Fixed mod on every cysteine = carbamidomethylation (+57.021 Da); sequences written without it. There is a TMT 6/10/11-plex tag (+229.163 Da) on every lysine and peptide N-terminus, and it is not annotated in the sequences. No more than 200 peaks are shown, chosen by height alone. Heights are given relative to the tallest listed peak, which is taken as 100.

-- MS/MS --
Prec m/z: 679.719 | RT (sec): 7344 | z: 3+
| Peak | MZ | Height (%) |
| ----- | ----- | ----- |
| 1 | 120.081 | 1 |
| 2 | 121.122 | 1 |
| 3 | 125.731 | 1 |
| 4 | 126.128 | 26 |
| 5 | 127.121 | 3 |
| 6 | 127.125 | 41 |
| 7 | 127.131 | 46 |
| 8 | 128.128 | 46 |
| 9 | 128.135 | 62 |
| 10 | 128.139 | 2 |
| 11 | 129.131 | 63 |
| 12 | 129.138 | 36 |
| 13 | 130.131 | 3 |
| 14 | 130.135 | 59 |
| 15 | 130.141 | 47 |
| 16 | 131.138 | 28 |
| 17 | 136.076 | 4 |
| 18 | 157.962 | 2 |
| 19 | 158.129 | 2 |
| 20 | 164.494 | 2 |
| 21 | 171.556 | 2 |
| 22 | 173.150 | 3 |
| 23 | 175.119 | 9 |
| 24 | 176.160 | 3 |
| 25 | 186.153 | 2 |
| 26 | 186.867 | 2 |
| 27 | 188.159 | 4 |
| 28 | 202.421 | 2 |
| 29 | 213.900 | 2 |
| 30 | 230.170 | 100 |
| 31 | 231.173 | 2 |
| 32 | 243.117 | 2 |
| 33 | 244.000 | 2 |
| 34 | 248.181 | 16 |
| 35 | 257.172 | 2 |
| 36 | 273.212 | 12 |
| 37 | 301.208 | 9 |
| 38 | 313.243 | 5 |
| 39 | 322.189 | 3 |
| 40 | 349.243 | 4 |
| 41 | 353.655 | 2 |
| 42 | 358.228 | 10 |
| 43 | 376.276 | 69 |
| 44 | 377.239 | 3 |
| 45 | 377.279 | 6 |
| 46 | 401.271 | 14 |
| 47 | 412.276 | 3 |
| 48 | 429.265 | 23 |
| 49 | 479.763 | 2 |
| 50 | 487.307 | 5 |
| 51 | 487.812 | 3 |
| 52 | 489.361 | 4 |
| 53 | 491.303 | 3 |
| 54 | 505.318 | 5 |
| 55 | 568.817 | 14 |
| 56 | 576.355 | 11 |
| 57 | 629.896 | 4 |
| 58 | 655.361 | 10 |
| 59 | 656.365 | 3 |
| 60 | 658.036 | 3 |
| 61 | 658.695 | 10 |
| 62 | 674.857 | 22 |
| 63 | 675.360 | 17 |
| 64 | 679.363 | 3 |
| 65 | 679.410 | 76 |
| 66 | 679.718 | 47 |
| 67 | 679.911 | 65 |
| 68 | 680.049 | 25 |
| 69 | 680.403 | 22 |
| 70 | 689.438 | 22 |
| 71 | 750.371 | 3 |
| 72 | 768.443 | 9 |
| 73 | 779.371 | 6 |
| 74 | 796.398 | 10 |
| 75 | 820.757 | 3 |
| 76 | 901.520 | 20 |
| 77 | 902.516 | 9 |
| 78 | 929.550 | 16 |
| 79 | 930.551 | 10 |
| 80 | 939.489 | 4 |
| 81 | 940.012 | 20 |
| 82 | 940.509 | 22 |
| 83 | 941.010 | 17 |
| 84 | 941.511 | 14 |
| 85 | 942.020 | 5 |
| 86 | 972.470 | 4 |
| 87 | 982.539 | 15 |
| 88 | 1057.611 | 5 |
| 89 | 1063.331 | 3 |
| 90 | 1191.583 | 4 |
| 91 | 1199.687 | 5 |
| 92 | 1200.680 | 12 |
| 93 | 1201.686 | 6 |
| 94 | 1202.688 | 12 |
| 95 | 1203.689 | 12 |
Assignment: FNCQKPDIAEK (99%)
Molecular formula: C82[13C]12H152N19[15N]3O25S | Calculated mass: 2036.1333 Da | Bond coverage: 7 of 10 | Protein: Actin filament-associated protein 1-like 2 (AFAP1L2, Q8N4X5) | Residues: 290-300 | Protein's organism: Homo sapiens | Observed mass: 2036.135 Da | Residues the ladder does not order: N2-Q4, P6-D7
Explained peaks: cleaved tag 230.170 | y1 376.276 | reporter ion 129.131 | reporter ion 128.135 | reporter ion 130.135 | prec^3 679.718 | reporter ion 130.141 | reporter ion 127.131 | reporter ion 128.128 | reporter ion 127.125 | reporter ion 129.138 | reporter ion 131.138 | reporter ion 126.128 | prec^3 13C 680.049 | y4 689.438 | b7^2 674.857 | y6 901.520 | b7^2 13C 675.360 | b5^2 568.817 | y3 576.355 | y6 13C 902.516 | b4 779.371 | y1 13C 377.279 | y2-18 487.307 | y2 505.318 | a1 349.243 | y7^2 629.896 | reporter ion 130.131 | b1 377.239 | reporter ion 127.121 | cleaved tag 13C 231.173 | reporter ion 128.139 | imm(F) 120.081

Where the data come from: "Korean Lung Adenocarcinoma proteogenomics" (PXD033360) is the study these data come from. The biological material was derived from Homo sapiens. Experimental condition: material: lung tissue; clinical group: never-smoker lung adenocarcinoma without EGFR or ALK alteration; extract: tryptic peptides, high-pH reversed-phase fraction, global proteome; fraction: 9. Cleaved with trypsin. Run on Q Exactive, fragmented with HCD.